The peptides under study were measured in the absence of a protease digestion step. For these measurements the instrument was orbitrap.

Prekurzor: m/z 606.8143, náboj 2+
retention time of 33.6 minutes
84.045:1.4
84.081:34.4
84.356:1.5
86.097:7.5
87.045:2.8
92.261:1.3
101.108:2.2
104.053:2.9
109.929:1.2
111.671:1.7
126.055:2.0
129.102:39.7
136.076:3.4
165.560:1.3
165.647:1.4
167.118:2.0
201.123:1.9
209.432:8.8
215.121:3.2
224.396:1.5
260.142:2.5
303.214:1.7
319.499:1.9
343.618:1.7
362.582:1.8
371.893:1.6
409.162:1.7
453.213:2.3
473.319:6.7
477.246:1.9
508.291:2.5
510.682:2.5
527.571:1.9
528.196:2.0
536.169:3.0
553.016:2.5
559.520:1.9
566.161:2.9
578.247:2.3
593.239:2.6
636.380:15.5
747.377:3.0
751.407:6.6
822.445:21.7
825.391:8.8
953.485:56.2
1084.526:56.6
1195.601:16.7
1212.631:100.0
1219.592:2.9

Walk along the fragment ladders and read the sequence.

At charge 2+, a precursor m/z of 606.8143 gives a neutral mass of 1211.614 Da.

y ions: C-terminus first, starting mass water plus a proton (19.018):
y2 303.214: +284.196 = a gap (could be K + R, in either order)
y4 473.319: +170.105 = a gap (could be A + V, or G + L/I, in either order)
y5 636.380: +163.061 = Y
y6 751.407: +115.027 = D
y7 822.445: +71.038 = A
y8 953.485: +131.040 = M
y9 1084.526: +131.041 = M
Step from the final y ion to the whole peptide (MH+): 128.10 = K

Together the steps give KMMADY(170.105 Da)(284.196 Da), with each open stretch written as its mass.

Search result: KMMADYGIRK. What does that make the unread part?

The gap of 170.105 is GI, calculated 170.106.
The gap of 284.196 is RK, calculated 284.196.
Calculated mass 1211.615 Da; observed 1211.614 Da.

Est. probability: 99%
Explained peaks:
1084.526: y9
953.485: y8
129.102: y1-H2O
84.081: imm K-NH3
822.445: y7
636.380: y5
86.097: imm L/I
473.319: y4
751.407: y6
136.076: imm Y
104.053: imm M
260.142: b2
101.108: a1
477.246: y8(2+)
303.214: y2